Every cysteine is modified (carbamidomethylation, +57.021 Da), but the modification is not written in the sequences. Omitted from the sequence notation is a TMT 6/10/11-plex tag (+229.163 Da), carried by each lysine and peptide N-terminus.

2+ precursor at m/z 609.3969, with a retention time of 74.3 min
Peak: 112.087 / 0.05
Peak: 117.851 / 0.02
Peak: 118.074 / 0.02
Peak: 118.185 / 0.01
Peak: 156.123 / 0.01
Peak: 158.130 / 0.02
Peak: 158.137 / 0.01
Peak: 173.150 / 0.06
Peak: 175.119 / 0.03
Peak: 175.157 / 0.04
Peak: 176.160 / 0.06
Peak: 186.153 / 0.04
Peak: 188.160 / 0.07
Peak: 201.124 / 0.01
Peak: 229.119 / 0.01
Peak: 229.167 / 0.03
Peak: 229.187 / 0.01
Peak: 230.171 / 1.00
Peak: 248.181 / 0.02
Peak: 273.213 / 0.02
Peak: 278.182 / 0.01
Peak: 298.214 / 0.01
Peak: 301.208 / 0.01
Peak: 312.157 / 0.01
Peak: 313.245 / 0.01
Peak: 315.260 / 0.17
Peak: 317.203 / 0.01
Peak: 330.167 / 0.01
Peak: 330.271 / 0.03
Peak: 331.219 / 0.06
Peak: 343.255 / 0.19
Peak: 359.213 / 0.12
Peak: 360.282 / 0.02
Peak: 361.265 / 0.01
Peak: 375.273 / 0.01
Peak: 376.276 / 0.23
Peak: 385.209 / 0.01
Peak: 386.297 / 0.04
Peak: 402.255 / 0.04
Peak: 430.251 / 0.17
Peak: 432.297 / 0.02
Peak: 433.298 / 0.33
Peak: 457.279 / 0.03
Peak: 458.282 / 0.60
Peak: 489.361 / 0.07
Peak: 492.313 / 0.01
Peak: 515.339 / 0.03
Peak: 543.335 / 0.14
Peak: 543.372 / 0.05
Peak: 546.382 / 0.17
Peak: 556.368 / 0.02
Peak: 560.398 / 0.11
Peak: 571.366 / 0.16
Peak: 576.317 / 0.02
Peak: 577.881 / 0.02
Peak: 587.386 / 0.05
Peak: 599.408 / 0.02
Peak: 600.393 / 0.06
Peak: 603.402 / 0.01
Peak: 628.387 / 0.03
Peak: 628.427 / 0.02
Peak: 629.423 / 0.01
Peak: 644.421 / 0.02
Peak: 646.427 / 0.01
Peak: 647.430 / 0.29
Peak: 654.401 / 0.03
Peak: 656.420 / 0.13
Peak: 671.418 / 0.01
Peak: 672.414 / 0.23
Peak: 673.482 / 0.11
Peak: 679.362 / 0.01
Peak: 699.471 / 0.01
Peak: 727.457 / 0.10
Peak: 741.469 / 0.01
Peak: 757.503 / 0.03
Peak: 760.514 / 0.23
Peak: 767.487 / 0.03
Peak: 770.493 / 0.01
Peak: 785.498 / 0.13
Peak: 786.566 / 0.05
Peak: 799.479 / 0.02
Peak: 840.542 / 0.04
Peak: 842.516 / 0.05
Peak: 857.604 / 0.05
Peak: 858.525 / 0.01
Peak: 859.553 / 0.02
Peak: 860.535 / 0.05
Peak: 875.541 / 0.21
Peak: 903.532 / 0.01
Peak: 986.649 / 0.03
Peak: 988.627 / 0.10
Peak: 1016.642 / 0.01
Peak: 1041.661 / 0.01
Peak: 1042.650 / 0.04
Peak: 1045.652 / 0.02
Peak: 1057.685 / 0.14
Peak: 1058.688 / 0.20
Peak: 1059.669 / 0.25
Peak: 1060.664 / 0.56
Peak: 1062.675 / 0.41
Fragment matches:
  376.28 y1 +K
  433.30 y2 +G
  546.38 y3 +I
  647.43 y4 +T
  760.51 y5 +I
  875.54 y6 +D
  343.26 b1 +L
  458.28 b2 +D
  571.37 b3 +I
  672.41 b4 +T
  785.50 b5 +I
  842.52 b6 +G
  629.42 y4-H2O
  654.40 b4-H2O
  767.49 b5-H2O
  315.26 a1
  543.37 a3
  644.42 a4
  757.50 a5
  600.39 p-H2O++
  312.16 internal-DIT-H2O
  330.17 internal-DIT
  230.17 whole tag
Sequence: LDITIGK
How sure: very strong
Next best: none close
Modified residues: only the fixed ones
Theoretical neutral mass: 1216.7797 Da
Error: -0.3 ppm
Share of listed intensity explained: 50%
Bonds covered: 6 of 6
Observed mass: 1216.779 Da
Stretches of unproven order: none
Probable second peptide in the scan: EAILALK [z=2] - b2 430.25, y2 489.36, b3 543.34, y3 560.40, b4 656.42, y4 673.48, b5 727.46, y5 786.57, b6 840.54, y6 857.60

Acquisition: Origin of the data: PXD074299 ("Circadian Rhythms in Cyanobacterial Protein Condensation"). The specimen is from Synechococcus elongatus PCC 7942 = FACHB-805. Recorded for this sample: strain: PCC 7942; time: dusk; extract: soluble supernatant fraction. The digestion used trypsin. Acquired on Orbitrap Fusion Lumos with HCD.